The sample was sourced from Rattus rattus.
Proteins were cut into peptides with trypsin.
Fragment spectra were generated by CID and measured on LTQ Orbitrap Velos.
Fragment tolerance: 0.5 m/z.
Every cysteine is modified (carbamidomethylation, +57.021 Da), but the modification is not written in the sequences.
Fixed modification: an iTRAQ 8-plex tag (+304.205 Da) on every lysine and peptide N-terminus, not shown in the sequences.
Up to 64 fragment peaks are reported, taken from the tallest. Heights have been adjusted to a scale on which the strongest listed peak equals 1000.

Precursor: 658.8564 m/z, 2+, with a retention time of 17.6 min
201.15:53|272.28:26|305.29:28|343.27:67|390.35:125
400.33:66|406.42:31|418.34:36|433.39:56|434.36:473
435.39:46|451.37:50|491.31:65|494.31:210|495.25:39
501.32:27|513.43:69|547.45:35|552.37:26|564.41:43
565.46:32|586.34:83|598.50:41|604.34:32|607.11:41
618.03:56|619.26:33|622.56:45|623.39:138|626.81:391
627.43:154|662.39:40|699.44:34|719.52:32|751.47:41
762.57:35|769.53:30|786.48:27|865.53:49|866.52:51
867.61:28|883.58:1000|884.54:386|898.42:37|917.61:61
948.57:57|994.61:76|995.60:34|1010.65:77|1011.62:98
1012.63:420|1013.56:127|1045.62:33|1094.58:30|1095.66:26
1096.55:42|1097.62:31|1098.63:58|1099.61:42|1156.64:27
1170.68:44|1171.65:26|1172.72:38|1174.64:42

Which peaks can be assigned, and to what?
y2 at 272.28 | y3 at 400.33 | a1 at 406.42 | b1 at 434.36 | b1 13C at 435.39 | b2-H2O at 513.43 | y5 at 586.34 | y6 at 699.44 | y7-NH3 at 769.53 | y7 at 786.48 | y8-H2O at 865.53 | y8-NH3 at 866.52 | y8-NH3 13C at 867.61 | y8 at 883.58 | y8 13C at 884.54 | b6 at 917.61 | b7 at 1045.62

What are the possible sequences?
EPSLGEQPR
Chance of being right: 95%
Lower-ranked matches: none close